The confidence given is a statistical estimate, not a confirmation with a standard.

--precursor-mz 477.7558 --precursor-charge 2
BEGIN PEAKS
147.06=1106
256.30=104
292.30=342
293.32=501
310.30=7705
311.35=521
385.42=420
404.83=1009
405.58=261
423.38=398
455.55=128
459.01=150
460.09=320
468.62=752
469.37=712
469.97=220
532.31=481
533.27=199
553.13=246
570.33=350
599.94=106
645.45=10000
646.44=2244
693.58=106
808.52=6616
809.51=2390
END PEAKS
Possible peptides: {"RVEFIYQ": "99%"}
Modified residues: none
Chemical formula: C45H67N11O12
Calculated monoisotopic mass: 953.4971 Da
Precursor mass error: -0.0 ppm
Intensity explained: 91%
Bond coverage: 5 of 6
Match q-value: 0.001
Interpreted peaks:
BEGIN PEAKS
147.06=1106 [y1]
256.30=104 [b2]
292.30=342 [y2-18]
293.32=501 [y2-17]
310.30=7705 [y2]
311.35=521 [?]
385.42=420 [b3]
404.83=1009 [b6(2+)]
405.58=261 [?]
423.38=398 [y3]
455.55=128 [?]
459.01=150 [?]
460.09=320 [?]
468.62=752 [?]
469.37=712 [?]
469.97=220 [?]
532.31=481 [b4]
533.27=199 [b4 13C]
553.13=246 [?]
570.33=350 [y4]
599.94=106 [?]
645.45=10000 [b5]
646.44=2244 [b5 13C]
693.58=106 [?]
808.52=6616 [b6]
809.51=2390 [b6 13C]
END PEAKS

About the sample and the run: Species in the dataset: Bathymodiolus thermophilus and Bathymodiolus azoricus. Recorded for this sample: material: gill tissue. Digested with trypsin. Low-resolution MS/MS; allow 0.5 m/z on fragment masses.